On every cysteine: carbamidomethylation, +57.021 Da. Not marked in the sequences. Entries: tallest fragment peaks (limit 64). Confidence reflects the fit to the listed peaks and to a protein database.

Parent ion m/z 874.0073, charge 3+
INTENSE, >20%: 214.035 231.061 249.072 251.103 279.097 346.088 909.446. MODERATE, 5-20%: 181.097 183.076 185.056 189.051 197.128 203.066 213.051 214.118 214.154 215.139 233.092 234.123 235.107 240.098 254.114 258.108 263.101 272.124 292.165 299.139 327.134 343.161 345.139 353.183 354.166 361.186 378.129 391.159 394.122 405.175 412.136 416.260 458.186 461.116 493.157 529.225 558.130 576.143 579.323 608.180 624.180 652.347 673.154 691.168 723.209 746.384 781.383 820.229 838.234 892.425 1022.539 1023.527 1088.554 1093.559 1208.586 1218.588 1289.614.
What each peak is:
231.061 → y2-H2O
249.072 → y2
292.165 → b2
346.088 → int. DDD
361.186 → int. VNF
378.129 → int. DFD
391.159 → int. NFE
394.122 → y3-H2O
405.175 → int. FEQ
412.136 → y3
461.116 → int. DDDD
493.157 → int. DFDD
652.347 → b5
781.383 → b6
892.425 → b7-NH3
909.446 → b7
1022.539 → b8
1093.559 → b9
1208.586 → b10
Possible sequences:
- YKVNFEQLADFDDDDDDYYDD (confidence 0.90)
PTMs: none | Theoretical neutral mass: 2619.0085 Da | Intensity explained: 42% | Cleavages seen: 9 of 20 | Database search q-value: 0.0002 | From protein: eRF1/Pelota-like N-terminal domain-containing protein (BJF96_g1612, A0AA44WP68) | Position in protein: 416-436 | Species: Verticillium dahliae

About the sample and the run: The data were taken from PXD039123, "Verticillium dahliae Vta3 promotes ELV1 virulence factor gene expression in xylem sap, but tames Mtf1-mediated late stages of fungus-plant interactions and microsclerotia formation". Sample: Verticillium dahliae JR2. Sample conditions: strain: JR2; material: mycelium; medium: potato dextrose medium; time: 5 days growth; extract: GFP-Trap pull-down eluate. enzyme=trypsin. The peptides were measured on Q Exactive HF. Fragment m/z values are singly charged equivalents where a charge could be assigned, and as recorded otherwise.